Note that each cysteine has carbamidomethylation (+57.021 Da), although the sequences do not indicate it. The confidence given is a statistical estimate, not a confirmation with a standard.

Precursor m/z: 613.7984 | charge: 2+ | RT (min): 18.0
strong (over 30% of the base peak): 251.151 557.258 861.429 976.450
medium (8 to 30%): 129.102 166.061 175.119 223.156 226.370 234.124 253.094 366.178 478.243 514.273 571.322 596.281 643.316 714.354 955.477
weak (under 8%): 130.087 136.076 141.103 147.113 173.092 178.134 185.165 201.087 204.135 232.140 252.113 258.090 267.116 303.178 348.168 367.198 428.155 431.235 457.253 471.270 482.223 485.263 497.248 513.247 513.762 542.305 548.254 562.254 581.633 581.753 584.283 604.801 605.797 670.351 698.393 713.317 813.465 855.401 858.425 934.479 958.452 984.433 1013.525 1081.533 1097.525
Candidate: LHDFAEGPGQR (secure)
Modified residues: none
Formula: C53H79N17O17
Precursor mass error: -1.4 ppm
Cleavages seen: 9 of 10
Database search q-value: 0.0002
Protein match: Dedicator of cytokinesis protein 6 (DOCK6, Q96HP0)
Organism: Homo sapiens
Neutral mass: 1225.582 Da
What each peak is: 175.119 [y1], 303.178 [y2], 457.253 [y4], 514.273 [y5], 643.316 [y6], 714.354 [y7], 861.429 [y8], 976.450 [y9], 557.258 [y10^2+], 251.151 [b2], 366.178 [b3], 513.247 [b4], 584.283 [b5], 497.248 [y5-17], 548.254 [y10-18^2+], 348.168 [b3-18], 223.156 [a2], 604.801 [p-18^2+], 173.092 [internal-AE-28], 201.087 [internal-AE], 253.094 [internal-HD]

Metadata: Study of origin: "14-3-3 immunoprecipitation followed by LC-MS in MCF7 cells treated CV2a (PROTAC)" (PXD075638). Sample species: Homo sapiens. The study tests whether a molecular glue-based PROTAC (CV2a), linking a 14-3-3/ERα stabilizer to a VHL ligand, stabilizes the 14-3-3/ERα complex in cells. MCF7 cells were treated with vehicle (DMSO) or 10 µM CV2a for 6 or 24 h, and endogenous 14-3-3 was immunoprecipitated and its interactors were profiled by label-free LC-MS/MS. The sample: strain: MCF7; material: cells; extract: pan-14-3-3 immunoprecipitation. Protein cleavage by trypsin. Instrument and fragmentation method: Orbitrap Exploris 480, HCD.